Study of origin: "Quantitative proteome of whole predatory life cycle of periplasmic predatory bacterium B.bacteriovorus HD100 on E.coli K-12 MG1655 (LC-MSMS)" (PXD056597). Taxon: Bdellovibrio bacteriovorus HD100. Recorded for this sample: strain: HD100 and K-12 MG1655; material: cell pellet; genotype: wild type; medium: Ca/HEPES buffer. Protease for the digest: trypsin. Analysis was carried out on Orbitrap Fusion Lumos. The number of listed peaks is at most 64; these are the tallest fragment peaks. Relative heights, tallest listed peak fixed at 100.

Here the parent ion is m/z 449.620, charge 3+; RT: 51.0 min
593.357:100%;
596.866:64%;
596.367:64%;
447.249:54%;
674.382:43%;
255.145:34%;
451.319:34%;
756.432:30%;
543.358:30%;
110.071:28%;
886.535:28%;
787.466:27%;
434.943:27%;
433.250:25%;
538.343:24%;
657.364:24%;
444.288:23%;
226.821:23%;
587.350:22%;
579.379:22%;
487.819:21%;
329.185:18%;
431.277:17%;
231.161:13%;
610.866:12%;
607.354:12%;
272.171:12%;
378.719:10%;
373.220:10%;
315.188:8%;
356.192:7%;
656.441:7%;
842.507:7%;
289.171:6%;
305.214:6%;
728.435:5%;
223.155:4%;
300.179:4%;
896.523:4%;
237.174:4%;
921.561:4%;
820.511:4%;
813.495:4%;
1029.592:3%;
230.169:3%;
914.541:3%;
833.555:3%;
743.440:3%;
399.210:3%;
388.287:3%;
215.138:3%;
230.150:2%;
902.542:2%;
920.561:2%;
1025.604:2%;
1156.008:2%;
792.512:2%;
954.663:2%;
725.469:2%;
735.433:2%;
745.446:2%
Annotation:
* 674.382 = y6
* 255.145 = y2-NH3
* 543.358 = b2-NH3
* 886.535 = y8
* 787.466 = y7
* 538.343 = b7^2
* 587.350 = y5
* 487.819 = b6^2
* 329.185 = y6-NH3^2
* 431.277 = b5^2
* 231.161 = b1^2
* 272.171 = y2
* 373.220 = y3
* 356.192 = y3-NH3
* 656.441 = b3-NH3
* 305.214 = tag ion
Top candidate: [TMTpro]-RVLSTLTPR
Match confidence: very strong
Monoisotopic mass: 1345.8366 Da
Backbone bonds with an ion: 7 of 8
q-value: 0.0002
Protein match: RNA polymerase sigma factor SigA (rpoD, Q6MR57)
Residues: 542-550
Taxon: Bdellovibrio bacteriovorus
Residues the ladder does not order: P8-R9